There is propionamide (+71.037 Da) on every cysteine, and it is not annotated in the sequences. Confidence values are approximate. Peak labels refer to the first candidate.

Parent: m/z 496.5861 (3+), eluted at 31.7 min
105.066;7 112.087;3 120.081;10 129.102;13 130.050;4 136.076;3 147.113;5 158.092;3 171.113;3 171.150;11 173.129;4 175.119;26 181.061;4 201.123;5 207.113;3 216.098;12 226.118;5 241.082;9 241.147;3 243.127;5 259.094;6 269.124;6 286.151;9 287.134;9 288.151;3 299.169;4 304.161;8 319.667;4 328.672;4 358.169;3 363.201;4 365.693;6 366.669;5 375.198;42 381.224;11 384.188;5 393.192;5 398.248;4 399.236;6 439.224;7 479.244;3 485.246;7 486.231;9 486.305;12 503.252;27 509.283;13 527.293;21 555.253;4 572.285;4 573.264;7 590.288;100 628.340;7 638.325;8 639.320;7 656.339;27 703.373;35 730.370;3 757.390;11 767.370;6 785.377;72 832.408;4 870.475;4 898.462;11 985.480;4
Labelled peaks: 175.119: y1 +R, 304.161: y2 +E, 375.198: y3 +A, 503.252: y4 +Q, 590.288: y5 +S, 703.373: y6 +L, 832.408: y7 +E, 286.151: b2 +ER, 399.236: b3 +L, 527.293: b4 +Q, 656.339: b5 +E, 328.672: b5(2+), 785.377: b6 +E, 393.192: b6(2+), 898.462: b7 +L, 158.092: y1-NH3, 287.134: y2-NH3, 358.169: y3-NH3, 485.246: y4-H2O, 486.231: y4-NH3, 243.127: y4-H2O(2+), 573.264: y5-NH3, 269.124: b2-NH3, 381.224: b3-H2O, 509.283: b4-H2O, 638.325: b5-H2O, 319.667: b5-H2O(2+), 767.370: b6-H2O, 384.188: b6-H2O(2+), 628.340: a5, 173.129: LS-CO internal, 201.123: LS internal, 216.098: SQ internal, 241.082: EE-H2O internal, 259.094: EE internal, 398.248: RLQ internal, 112.087: immonium R-NH3
Top candidate: ERLQEELSQAER (confidence 99%)
Molecular formula: C60H102N20O24 | Calculated mass: 1486.7376 Da | Precursor error: -0.7 ppm | Matched intensity: 78% | Taxon: Bos taurus | Order not fixed by the main ion series: E1-R2

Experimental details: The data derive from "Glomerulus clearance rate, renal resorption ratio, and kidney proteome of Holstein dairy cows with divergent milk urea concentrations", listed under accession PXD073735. The material is from Bos taurus. Sample conditions: strain: German Holstein; material: kidney cortex and medulla; medium: total mixed ration, 15% crude protein. Protease used: trypsin. Acquired on Q Exactive HF.